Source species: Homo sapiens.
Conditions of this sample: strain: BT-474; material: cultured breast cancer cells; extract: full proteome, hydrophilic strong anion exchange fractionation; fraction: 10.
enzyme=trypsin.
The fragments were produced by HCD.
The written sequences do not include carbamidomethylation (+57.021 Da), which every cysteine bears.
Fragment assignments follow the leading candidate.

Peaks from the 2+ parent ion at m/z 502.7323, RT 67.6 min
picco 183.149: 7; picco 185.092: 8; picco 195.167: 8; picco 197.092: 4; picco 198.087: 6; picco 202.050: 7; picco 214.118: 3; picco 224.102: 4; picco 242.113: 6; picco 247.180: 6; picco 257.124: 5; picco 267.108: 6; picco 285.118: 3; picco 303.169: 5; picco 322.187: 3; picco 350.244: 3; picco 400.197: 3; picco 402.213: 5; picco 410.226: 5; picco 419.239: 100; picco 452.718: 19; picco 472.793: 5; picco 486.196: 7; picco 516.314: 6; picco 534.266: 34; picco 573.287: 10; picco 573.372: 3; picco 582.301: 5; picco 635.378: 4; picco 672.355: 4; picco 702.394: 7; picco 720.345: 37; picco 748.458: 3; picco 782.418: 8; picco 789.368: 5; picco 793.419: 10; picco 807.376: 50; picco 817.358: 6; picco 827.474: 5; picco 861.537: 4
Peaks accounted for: 185.092 = PS internal, 198.087 = b2, 257.124 = a3, 267.108 = b3-H2O, 285.118 = b3, 322.187 = y2, 402.213 = y3-NH3, 419.239 = y3, 452.718 = y7^2+, 486.196 = PSWD internal, 534.266 = y4, 720.345 = y5, 789.368 = y6-H2O, 807.376 = y6
Peptide matches:
* [Carbamyl]-GPSWDPFR [99%]
Modified residues: carbamylation on the N-terminus
Chemical formula: C46H61N13O13
Calculated mass: 1003.4512 Da
Mass error: -1.1 ppm
From protein: Heat shock protein beta-1 (HSPB1, P04792)
Position in protein: 13-20
Species: Homo sapiens
Observed mass: 1003.450 Da